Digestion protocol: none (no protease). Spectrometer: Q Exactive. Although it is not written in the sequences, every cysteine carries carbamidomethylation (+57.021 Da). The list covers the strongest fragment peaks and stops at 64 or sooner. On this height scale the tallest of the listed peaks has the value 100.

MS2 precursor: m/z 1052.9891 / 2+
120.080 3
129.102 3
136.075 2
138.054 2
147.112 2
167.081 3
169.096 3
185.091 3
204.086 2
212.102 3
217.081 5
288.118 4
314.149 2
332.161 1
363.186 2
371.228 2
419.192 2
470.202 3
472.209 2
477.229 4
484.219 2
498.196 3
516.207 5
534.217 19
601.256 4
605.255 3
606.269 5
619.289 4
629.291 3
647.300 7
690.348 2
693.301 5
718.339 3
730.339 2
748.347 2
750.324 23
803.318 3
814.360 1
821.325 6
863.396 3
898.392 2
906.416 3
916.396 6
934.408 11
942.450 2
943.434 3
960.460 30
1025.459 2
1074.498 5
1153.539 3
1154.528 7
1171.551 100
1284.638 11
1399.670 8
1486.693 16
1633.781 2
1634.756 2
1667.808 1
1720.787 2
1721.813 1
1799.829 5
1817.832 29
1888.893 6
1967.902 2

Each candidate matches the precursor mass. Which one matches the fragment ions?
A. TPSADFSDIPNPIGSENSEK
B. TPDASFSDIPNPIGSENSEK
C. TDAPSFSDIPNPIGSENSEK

C.

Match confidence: 0.99
Matched peaks: 147.112 (y1) | 363.186 (y3) | 477.229 (y4) | 606.269 (y5) | 693.301 (y6) | 750.324 (y7) | 863.396 (y8) | 960.460 (y9) | 1074.498 (y10) | 1171.551 (y11) | 1284.638 (y12) | 1399.670 (y13) | 1486.693 (y14) | 1633.781 (y15) | 1720.787 (y16) | 1817.832 (y17) | 1888.893 (y18) | 217.081 (b2) | 288.118 (b3) | 472.209 (b5) | 821.325 (b8) | 934.408 (b9) | 129.102 (y1-H2O) | 942.450 (y9-H2O) | 943.434 (y9-NH3) | 1153.539 (y11-H2O) | 1154.528 (y11-NH3) | 1799.829 (y17-H2O) | 601.256 (b6-H2O) | 803.318 (b8-H2O) | 916.396 (b9-H2O) | 906.416 (a9) | 167.081 (PS-H2O internal) | 169.096 (AP internal) | 185.091 (PS internal) | 212.102 (PN internal) | 314.149 (PSF-H2O internal) | 332.161 (PSF internal) | 419.192 (PSFS internal) | 534.217 (PSFSD internal) | 647.300 (PSFSDI internal) | 120.080 (imm(F))